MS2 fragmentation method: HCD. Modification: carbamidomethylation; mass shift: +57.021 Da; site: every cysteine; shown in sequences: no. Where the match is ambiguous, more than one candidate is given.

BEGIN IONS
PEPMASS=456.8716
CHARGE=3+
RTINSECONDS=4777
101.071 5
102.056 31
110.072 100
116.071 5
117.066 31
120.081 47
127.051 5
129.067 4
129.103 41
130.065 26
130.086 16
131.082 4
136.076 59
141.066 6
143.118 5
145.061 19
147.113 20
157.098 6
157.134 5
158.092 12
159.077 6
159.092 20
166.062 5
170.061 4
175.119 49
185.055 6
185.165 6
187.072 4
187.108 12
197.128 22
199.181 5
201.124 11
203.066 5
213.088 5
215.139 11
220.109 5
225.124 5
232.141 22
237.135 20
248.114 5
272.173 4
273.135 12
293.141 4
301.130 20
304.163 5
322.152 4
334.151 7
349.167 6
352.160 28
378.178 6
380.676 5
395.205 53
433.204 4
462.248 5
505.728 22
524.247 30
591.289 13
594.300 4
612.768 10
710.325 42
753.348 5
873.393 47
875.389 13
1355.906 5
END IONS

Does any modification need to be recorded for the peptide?
No, none to report.

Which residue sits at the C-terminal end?
Arginine, symbol R.

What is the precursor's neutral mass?
By the relation M = (m/z − 1.00728) × 3, M is 1367.593 Da.

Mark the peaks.
m/z 175.119: y1
m/z 232.141: y2
m/z 395.205: y3
m/z 524.247: y4
m/z 710.325: y5
m/z 873.393: y6
m/z 505.728: y7^2
m/z 145.061: b2
m/z 158.092: y1-NH3
m/z 378.178: y3-NH3
m/z 127.051: b2-H2O
m/z 117.066: a2
m/z 185.055: SD-H2O internal
m/z 203.066: SD internal
m/z 237.135: VH internal
m/z 273.135: HY-CO internal
m/z 301.130: HY internal
m/z 352.160: DVH internal
m/z 102.056: E immonium
m/z 110.072: H immonium
m/z 136.076: Y immonium
m/z 159.092: W immonium

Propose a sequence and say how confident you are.
GSDVHYWEYGR, high, 99%

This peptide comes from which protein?
Sorbitol dehydrogenase (SORD, Q00796), residues 46 to 56.

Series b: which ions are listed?
b2.